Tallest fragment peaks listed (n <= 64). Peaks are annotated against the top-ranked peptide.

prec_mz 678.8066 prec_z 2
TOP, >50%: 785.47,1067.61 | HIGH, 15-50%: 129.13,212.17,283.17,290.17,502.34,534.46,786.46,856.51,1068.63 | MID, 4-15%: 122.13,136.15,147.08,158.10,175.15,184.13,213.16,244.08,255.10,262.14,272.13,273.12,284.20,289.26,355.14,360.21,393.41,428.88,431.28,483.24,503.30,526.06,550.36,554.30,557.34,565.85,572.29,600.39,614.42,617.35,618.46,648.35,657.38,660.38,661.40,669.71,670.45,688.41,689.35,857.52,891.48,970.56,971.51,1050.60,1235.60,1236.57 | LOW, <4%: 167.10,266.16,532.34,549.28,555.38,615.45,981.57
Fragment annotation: 175.15 is y1 +R; 289.26 is y3 +GG; 360.21 is y4 +A; 431.28 is y5 +A; 502.34 is y6 +A; 617.35 is y7 +D; 688.41 is y8 +A; 785.47 is y9 +P; 393.41 is y9 2+; 856.51 is y10 +A; 428.88 is y10 2+; 970.56 is y11 +N; 1067.61 is y12 +P; 534.46 is y12 2+; 614.42 is y13 2+ +C[Carbamidomethyl]; 290.17 is b2 +EC[Carbamidomethyl]; 572.29 is b5 +PNA; 158.10 is y1-NH3; 600.39 is y7-NH3; 272.13 is b2-H2O; 483.24 is b4-H2O; 554.30 is b5-H2O; 262.14 is a2; 669.71 is precursor-H2O 2+; 503.30 is y6 13C; 786.46 is y9 13C; 857.52 is y10 13C; 971.51 is y11 13C; 1068.63 is y12 13C
Candidates:
1. EC[Carbamidomethyl]PNAPADAAAGGR: very strong
Chemical formula: C53H85N19O21S; Calculated monoisotopic mass: 1355.5888 Da; Error: +7.2 ppm; Source protein: Universal minicircle sequence binding protein (UMSBP), putative (Tb10.70.0800, Q38AZ9); Position in protein: 109-122; Taxon: Trypanosoma brucei; Measured neutral mass: 1355.599 Da; Order not fixed by the main ion series: none

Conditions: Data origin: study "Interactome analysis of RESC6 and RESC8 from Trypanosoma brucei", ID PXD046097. Derived from Trypanosoma brucei. The sample: strain: procyclic form 29-13; material: mitochondrial extract; extract: streptavidin pulldown of biotinylated proteins; genotype: RESC8-TurboID, RESC14 RNAi. Digested with trypsin. Fragment spectra were generated by HCD and measured on Orbitrap Fusion Lumos. The fragment scans are low resolution (about ±0.5 m/z).